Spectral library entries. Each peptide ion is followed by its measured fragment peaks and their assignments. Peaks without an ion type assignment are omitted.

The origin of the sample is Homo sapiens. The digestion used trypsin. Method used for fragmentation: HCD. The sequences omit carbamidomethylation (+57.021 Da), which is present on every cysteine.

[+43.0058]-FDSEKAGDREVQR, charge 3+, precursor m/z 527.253
120.081	38 Imm-F
163.087	44 a1
175.119	29 y1
189.087	7 SE-CO internal
191.081	12 b1
201.123	5 EV-CO internal
217.082	3 SE internal
229.117	3 EV internal
303.178	4 y2
306.108	7 b2
344.198	18 y5^2+
402.246	4 y3
425.552	16 y11^3+
430.221	12 y7^2+
463.894	11 y12^3+
465.740	44 y8^2+
521.276	5 y9-NH3^2+
521.577	12 p-NH3^3+
529.787	55 y9^2+
585.304	5 y10-H2O^2+
594.309	27 y10^2+
628.820	7 y11-H2O^2+
629.314	10 y11-NH3^2+
637.825	94 y11^2+
670.364	3 y5-NH3
686.333	16 y12-H2O^2+
686.828	16 y12-NH3^2+
687.389	4 y5
695.338	100 y12^2+
842.412	5 y7-NH3
913.449	8 y8-NH3
Posterior probability: 0.99

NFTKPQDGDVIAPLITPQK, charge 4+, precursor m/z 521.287
120.082	20 Imm-F
129.103	17 y1-H2O
130.087	3 y1-NH3
141.103	4 AP-CO internal
147.114	6 y1
169.099	5 AP internal
183.151	37 PL-CO internal
198.125	4 PQ-CO internal
211.146	27 PL internal
226.121	28 PQ internal
230.152	7 TK internal
234.126	42 a2
257.163	4 y2-H2O
258.146	7 y2-NH3
262.121	23 b2
275.173	7 y2
288.085	4 DGD internal
324.231	7 PLI internal
341.148	4 PQD internal
354.216	6 y3-H2O
363.169	6 b3
372.227	100 y3
398.753	66 y7^2+
425.279	9 PLIT internal
434.272	4 y8^2+
455.265	7 y4-H2O
473.276	41 y4
493.225	9 b9-H2O^2+
502.232	20 b9^2+
513.198	20 PQDGD internal
542.761	5 b10-H2O^2+
551.767	11 b10^2+
568.351	8 y5-H2O
586.361	53 y5
612.267	8 PQDGDV internal
699.446	38 y6
796.500	71 y7
867.538	11 y8
985.446	4 b9-H2O
986.434	7 b9-NH3
1003.456	63 b9
1084.514	6 b10-H2O
1085.508	6 b10-NH3
1102.526	44 b10
Posterior probability: 0.99

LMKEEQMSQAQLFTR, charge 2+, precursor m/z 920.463
120.081	16 Imm-F
175.120	19 y1
216.100	52 SQ internal
217.138	10 a2
240.135	18 KE-H2O internal
258.147	46 KE internal
259.096	11 EE internal
423.238	29 y3
484.259	19 b4-H2O
502.273	42 b4
536.323	57 y4
664.386	16 y5
735.413	40 y6
950.506	100 y8
1081.550	63 y9
1192.570	14 y10-NH3
1467.688	19 y12
1468.692	19 y12 isotope
Posterior probability: 0.99